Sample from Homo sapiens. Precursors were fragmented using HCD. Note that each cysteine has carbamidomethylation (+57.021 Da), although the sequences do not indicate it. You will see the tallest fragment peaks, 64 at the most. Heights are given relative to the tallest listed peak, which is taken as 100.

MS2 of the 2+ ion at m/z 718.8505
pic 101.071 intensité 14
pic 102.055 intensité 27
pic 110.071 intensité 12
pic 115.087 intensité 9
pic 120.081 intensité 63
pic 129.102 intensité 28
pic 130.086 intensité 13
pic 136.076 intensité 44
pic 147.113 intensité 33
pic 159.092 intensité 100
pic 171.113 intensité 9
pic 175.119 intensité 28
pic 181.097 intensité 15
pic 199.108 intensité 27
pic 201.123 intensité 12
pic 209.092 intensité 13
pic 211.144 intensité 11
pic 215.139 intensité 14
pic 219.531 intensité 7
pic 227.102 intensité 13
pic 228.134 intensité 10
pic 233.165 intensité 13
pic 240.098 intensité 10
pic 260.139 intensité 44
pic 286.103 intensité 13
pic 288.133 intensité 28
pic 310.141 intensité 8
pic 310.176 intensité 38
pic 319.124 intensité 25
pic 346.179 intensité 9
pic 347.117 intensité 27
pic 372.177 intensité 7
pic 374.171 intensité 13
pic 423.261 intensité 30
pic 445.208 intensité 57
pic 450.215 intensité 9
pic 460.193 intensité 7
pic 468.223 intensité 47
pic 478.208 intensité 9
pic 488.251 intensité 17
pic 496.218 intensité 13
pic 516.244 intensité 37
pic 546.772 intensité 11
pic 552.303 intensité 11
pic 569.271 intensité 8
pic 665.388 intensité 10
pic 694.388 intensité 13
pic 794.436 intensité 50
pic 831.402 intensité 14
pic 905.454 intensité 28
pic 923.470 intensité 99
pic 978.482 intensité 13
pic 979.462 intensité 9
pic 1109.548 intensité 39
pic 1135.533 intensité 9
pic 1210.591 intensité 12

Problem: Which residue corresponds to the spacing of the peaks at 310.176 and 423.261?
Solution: gap=113.085; residue=leucine or isoleucine (L/I); residue mass=113.084

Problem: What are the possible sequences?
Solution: EPTWEELELYK
Probability correct: 0.99

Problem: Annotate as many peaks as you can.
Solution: 147.11 = y1 +K, 310.18 = y2 +Y, 423.26 = y3 +L, 552.30 = y4 +E, 665.39 = y5 +L, 794.44 = y6 +E, 923.47 = y7 +E, 1109.55 = y8 +W, 1210.59 = y9 +T, 227.10 = b2 +EP, 129.10 = y1-H2O, 130.09 = y1-NH3, 905.45 = y7-H2O, 546.77 = y8-NH3^2, 209.09 = b2-H2O, 310.14 = b3-H2O, 496.22 = b4-H2O, 102.06 = a1, 199.11 = a2, 260.14 = TW-CO internal, 288.13 = TW internal, 372.18 = EEL internal, 136.08 = immonium Y, 159.09 = immonium W

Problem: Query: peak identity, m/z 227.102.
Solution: For m/z 227.102, the assignment is b2: the first 2 residues (EP), charge 1+.

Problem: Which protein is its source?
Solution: GDP-fucose protein O-fucosyltransferase 2 (POFUT2, Q9Y2G5), residues 353 to 363.

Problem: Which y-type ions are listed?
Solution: y1, y2, y3, y4, y5, y6, y7, y8 and y9.